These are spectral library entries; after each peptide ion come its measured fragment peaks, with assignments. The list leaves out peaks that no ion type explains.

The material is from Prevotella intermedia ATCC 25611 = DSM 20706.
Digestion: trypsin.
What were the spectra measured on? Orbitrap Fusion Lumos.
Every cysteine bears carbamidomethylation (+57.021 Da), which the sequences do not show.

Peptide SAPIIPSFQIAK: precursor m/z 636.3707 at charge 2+
120.080 (rel. int. 7) imm. F;
129.102 (rel. int. 6) y1-H2O;
130.086 (rel. int. 2) y1-NH3;
131.081 (rel. int. 9) a2;
147.113 (rel. int. 5) y1;
159.076 (rel. int. 3) b2;
183.149 (rel. int. 46) PI-CO internal;
185.092 (rel. int. 2) PS internal;
211.144 (rel. int. 80) PI internal;
218.150 (rel. int. 3) y2;
238.118 (rel. int. 2) b3-H2O;
256.129 (rel. int. 15) b3;
276.134 (rel. int. 2) FQ internal;
324.228 (rel. int. 18) PII internal;
331.234 (rel. int. 4) y3;
332.159 (rel. int. 2) PSF internal;
341.218 (rel. int. 9) a4;
351.202 (rel. int. 4) b4-H2O;
369.214 (rel. int. 12) b4;
395.726 (rel. int. 6) y7²⁺;
441.281 (rel. int. 2) y4-H2O;
452.270 (rel. int. 2) y8²⁺;
454.303 (rel. int. 2) a5;
460.219 (rel. int. 16) PSFQ internal;
464.287 (rel. int. 2) b5-H2O;
482.296 (rel. int. 4) b5;
557.337 (rel. int. 4) y10²⁺;
573.303 (rel. int. 12) PSFQI internal;
606.361 (rel. int. 3) y5;
644.339 (rel. int. 4) PSFQIA internal;
693.393 (rel. int. 4) y6;
790.445 (rel. int. 100) y7;
903.529 (rel. int. 25) y8;
1016.616 (rel. int. 8) y9;
1113.667 (rel. int. 2) y10
ID confidence: near certain